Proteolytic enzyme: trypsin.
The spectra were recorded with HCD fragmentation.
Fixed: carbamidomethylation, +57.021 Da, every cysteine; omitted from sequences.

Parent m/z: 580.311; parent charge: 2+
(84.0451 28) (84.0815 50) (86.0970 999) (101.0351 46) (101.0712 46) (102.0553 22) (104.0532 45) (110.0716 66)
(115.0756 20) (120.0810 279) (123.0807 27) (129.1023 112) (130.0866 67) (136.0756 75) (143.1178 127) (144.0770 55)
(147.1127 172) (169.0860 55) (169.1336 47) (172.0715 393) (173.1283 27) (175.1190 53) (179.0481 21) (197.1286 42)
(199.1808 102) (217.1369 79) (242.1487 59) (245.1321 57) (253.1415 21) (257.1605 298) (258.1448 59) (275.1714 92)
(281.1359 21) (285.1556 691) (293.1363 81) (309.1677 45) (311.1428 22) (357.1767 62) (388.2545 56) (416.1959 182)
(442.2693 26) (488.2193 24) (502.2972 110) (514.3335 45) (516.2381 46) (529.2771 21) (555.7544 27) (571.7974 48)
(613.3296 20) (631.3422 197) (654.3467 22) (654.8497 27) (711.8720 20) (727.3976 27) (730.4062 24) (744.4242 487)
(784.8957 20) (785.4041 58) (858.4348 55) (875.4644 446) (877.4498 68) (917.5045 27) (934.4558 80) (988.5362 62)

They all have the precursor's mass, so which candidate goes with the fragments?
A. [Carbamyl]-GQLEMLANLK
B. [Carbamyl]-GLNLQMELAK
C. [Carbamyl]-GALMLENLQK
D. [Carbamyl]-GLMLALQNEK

Answer: C
The b and y ion matches total 2 for A, 2 for B, 12 for C and 4 for D.

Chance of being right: 99%
Fragment ions: [(84.0451, "Imm-E-H2O"), (84.0815, "Imm-K-NH3"), (86.0970, "Imm-L/I"), (101.0351, "b1"), (101.0712, "Imm-Q"), (102.0553, "Imm-E"), (104.0532, "Imm-M"), (129.1023, "y1-H2O"), (130.0866, "y1-NH3"), (144.0770, "a2"), (147.1127, "y1"), (172.0715, "b2"), (217.1369, "int(LM-CO)"), (242.1487, "int(LQ)"), (245.1321, "int(LM)"), (257.1605, "a3"), (258.1448, "y2-NH3"), (275.1714, "y2"), (285.1556, "b3"), (357.1767, "int(LEN)"), (388.2545, "y3"), (416.1959, "b4"), (488.2193, "int(MLEN)"), (502.2972, "y4"), (529.2771, "b5"), (571.7974, "p-NH3++"), (613.3296, "y5-H2O"), (631.3422, "y5"), (727.3976, "y6-NH3"), (744.4242, "y6"), (858.4348, "y7-NH3"), (875.4644, "y7")]